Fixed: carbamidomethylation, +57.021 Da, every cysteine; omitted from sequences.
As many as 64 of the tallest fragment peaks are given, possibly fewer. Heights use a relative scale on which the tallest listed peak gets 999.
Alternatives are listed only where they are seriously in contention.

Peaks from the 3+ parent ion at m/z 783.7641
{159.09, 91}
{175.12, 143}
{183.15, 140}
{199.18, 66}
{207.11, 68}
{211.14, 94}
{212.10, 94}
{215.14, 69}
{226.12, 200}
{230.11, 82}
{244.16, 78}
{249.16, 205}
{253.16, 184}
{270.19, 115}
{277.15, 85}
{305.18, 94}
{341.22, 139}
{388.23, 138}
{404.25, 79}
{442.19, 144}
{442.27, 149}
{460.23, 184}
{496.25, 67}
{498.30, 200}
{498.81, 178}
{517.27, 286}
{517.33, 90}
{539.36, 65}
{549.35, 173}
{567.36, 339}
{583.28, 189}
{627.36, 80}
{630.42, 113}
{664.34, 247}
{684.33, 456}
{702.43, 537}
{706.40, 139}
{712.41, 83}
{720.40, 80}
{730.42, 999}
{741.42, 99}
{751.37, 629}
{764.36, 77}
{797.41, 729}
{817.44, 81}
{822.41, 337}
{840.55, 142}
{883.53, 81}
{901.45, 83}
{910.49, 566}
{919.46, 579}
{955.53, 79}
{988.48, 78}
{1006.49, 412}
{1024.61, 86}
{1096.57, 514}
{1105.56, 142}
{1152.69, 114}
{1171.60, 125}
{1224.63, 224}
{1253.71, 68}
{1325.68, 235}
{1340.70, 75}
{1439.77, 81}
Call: RDIIKDGILTQWLLTSYSAR
Confidence in the match: near certain, 99%
Modifications: none
Monoisotopic mass: 2348.2852 Da
Share of listed intensity explained: 30%
Cleavages seen: 11 of 19
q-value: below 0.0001
Order not fixed by the main ion series: R1-I4, K5-D6, G7-L9, Y17-A19
What each peak is:
  159.09 immonium W
  175.12 y1
  496.25 y4
  498.30 b4
  583.28 y5
  627.36 b11++
  684.33 y6
  720.40 b12++
  741.42 b6
  797.41 y7
  910.49 y8
  1024.61 b9
  1096.57 y9
  1224.63 y10
  1253.71 b11
  1325.68 y11

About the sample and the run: Peptides were produced with trypsin as the protease. Fragment spectra were generated by HCD and measured on Orbitrap Fusion Lumos.